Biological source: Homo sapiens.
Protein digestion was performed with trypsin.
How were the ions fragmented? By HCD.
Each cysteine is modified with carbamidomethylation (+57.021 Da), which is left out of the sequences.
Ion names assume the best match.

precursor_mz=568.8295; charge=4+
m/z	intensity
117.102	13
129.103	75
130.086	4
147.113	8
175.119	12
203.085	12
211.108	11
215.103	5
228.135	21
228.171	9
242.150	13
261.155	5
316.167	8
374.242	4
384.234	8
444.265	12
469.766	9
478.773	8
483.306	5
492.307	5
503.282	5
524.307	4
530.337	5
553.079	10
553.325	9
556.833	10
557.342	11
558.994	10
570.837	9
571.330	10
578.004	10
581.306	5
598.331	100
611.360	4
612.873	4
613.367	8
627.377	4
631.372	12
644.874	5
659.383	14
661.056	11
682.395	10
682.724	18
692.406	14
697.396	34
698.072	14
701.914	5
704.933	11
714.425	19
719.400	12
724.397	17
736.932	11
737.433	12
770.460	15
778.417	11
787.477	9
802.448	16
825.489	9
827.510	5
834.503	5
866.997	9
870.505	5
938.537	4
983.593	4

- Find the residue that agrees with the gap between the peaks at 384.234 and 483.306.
  Gap 99.072: valine (V), residue mass 99.068.

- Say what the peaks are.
  147.113 -> y(1); 261.155 -> y(2); 374.242 -> y(3); 503.282 -> y(4); 631.372 -> y(5); 778.417 -> y(6); 724.397 -> y(12)++; 558.994 -> y(14)+++; 384.234 -> b(3); 483.306 -> b(4); 598.331 -> b(5); 697.396 -> b(6); 825.489 -> b(7); 478.773 -> b(8)++; 570.837 -> b(10)++; 627.377 -> b(11)++; 129.103 -> y(1)-H2O; 130.086 -> y(1)-NH3; 613.367 -> y(5)-H2O; 692.406 -> y(12)-CH4SO++; 581.306 -> b(5)-NH3; 938.537 -> b(8)-H2O; 469.766 -> b(8)-H2O++; 682.395 -> b(12)-H2O++; 316.167 -> int(MAI); 444.265 -> int(KMAI)

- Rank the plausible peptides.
  RVQVDVKMAILQIM[+15.9949]KELNK 99%

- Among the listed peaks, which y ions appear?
  y1, y2, y3, y4, y5, y6, y12 and y14.

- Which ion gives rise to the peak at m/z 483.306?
  m/z 483.306 is labelled b(4), which refers to the first 4 residues (RVQV), charge 1+.

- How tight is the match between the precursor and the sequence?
  Calculated m/z: 568.8274; error: +3.6 ppm.

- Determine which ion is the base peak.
  m/z 598.331 represents b(5), namely the first 5 residues (RVQVD), charge 1+.